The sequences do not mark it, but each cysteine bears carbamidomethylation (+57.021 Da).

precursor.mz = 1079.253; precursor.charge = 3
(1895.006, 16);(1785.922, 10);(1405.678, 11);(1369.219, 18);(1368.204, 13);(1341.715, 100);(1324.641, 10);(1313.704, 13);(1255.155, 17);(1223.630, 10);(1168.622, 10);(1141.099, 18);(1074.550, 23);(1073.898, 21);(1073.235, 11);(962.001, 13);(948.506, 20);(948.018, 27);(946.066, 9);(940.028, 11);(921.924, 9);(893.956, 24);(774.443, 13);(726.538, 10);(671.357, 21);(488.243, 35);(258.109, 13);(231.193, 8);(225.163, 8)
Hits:
1) GKTTLNINIKTEPFSLHPGLANDSVSGGVIR, probability 60%
Labelled peaks: 774.443 = y8 | 1074.550 = y11 | 1341.715 = y14 | 671.357 = y14^2 | 962.001 = y19^2 | 1141.099 = y22^2 | 948.018 = b17^2 | 1368.204 = b26^2 | 1073.235 = precursor-H2O^3

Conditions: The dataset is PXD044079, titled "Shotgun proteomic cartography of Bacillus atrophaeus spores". Sample from Bacillus atrophaeus ATCC 9372. Conditions of this sample: strain: ATCC 9372; material: spores; extract: SDS-PAGE single band, trypsin digest. Proteins were cut into peptides with trypsin. Acquired on Q Exactive HF.